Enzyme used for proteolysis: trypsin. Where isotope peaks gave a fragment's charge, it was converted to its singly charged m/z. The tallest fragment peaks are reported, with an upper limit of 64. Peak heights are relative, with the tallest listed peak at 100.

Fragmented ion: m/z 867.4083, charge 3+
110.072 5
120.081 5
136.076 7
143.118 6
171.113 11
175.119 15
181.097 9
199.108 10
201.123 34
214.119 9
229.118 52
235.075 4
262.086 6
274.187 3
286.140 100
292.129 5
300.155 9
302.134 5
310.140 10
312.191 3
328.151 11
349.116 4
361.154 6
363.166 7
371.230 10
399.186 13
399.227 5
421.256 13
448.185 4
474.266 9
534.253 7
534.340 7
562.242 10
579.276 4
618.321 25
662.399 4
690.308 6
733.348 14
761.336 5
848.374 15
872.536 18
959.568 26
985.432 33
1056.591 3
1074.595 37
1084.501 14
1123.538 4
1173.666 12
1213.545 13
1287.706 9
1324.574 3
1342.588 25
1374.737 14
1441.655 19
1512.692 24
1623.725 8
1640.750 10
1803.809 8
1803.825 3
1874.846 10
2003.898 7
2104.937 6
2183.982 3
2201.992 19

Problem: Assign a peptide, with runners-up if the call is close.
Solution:
#1 DLGLPTEAYQAVEEVHDDGSPTTR, probability 99%

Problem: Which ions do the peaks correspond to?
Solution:
- b3, 286.140
- b2, 229.118
- a2, 201.123
- y9, 985.432
- y12, 1342.588
- y6, 618.321
- y14, 1512.692
- y13, 1441.655
- y20, 2201.992
- y8, 848.374
- y1, 175.119
- y7, 733.348
- y10, 1084.501
- int. PTEA, 399.186
- y11, 1213.545
- int. LG, 171.113
- int. PTE, 328.151
- int. PT, 199.108
- int. PTE-H2O, 310.140
- y17, 1874.846
- a4, 371.230
- y15, 1640.750
- int. AVE, 300.155
- y4, 474.266
- int. PT-H2O, 181.097
- y16, 1803.809
- y15-NH3, 1623.725
- int. AYQ, 363.166
- imm(Y), 136.076
- y18, 2003.898
- y19, 2104.937
- int. PTEAYQ, 690.308
- int. LG-CO, 143.118
- b4, 399.227
- int. YQ, 292.129
- int. TEA, 302.134
- imm(H), 110.072
- y12-H2O, 1324.574
- y20-H2O, 2183.982
- int. LPT, 312.191

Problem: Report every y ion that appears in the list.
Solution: y1, y4, y6, y7, y8, y9, y10, y11, y12, y13, y14, y15, y16, y17, y18, y19 and y20.

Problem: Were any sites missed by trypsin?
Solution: No.

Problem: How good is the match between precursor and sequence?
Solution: A theoretical m/z of 867.4085 puts the error at -0.3 ppm.

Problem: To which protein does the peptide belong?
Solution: 26S proteasome non-ATPase regulatory subunit 7 (LOC118273461, A0A9R0EN75, Spodoptera frugiperda), residues 133 to 156; it is shared, with other genes numbering 2.